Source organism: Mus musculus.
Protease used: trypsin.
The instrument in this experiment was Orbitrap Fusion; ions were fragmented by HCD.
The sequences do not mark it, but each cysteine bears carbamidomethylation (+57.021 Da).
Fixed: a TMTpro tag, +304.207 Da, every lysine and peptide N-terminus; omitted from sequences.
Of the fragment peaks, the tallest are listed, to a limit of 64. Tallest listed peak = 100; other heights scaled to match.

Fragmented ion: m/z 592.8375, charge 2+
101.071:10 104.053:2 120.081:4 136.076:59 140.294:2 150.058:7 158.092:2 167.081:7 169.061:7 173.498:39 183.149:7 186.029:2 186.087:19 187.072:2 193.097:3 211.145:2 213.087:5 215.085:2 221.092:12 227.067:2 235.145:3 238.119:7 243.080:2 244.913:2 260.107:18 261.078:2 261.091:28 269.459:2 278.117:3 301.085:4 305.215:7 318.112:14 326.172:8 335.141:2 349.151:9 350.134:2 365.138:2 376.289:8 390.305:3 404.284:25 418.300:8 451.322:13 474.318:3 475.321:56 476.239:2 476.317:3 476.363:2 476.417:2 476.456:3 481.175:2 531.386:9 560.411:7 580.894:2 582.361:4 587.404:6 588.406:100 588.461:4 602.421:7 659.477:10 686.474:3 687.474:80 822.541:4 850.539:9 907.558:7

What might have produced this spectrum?
VALVYGQM (near certain)

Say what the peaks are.
m/z 101.071: imm(Q)
m/z 104.053: imm(M)
m/z 136.076: imm(Y)
m/z 150.058: y1
m/z 158.092: internal GQ-CO
m/z 186.087: internal GQ
m/z 193.097: internal YG-CO
m/z 221.092: internal YG
m/z 260.107: y2-H2O
m/z 261.091: y2-NH3
m/z 278.117: y2
m/z 305.215: tag ion
m/z 318.112: y3-NH3
m/z 335.141: y3
m/z 349.151: internal YGQ
m/z 376.289: a1
m/z 404.284: b1
m/z 475.321: b2
m/z 481.175: y4-NH3
m/z 560.411: a3
m/z 588.406: b3
m/z 659.477: a4
m/z 687.474: b4
m/z 822.541: a5
m/z 850.539: b5
m/z 907.558: b6

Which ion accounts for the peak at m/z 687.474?
The m/z 687.474 peak is b4, meaning the first 4 residues (VALV), charge 1+.

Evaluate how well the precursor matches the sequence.
m/z (calc) = 592.8371; error = +0.7 ppm.

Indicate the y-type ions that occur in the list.
y1, y2 and y3.

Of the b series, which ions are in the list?
b1, b2, b3, b4, b5 and b6.